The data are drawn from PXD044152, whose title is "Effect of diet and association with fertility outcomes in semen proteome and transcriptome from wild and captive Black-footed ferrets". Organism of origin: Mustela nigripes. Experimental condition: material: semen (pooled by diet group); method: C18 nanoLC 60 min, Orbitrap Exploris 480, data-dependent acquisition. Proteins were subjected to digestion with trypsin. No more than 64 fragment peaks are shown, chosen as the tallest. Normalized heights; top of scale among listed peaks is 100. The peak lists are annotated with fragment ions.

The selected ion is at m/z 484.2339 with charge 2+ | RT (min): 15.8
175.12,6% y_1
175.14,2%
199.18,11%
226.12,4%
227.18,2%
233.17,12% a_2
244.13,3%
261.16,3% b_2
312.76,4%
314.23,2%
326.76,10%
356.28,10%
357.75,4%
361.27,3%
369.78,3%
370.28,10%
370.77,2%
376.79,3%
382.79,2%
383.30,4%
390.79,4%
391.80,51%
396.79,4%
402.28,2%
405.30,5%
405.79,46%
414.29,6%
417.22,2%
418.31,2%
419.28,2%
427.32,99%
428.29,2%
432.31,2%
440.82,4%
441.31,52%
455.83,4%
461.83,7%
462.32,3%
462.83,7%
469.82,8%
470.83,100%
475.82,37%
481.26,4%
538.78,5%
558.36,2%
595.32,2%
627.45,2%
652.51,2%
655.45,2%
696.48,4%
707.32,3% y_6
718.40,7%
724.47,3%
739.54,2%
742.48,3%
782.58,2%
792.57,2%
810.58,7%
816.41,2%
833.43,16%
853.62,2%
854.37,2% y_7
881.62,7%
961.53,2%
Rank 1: LFDQSMAR (likely)
Measured neutral mass: 966.453 Da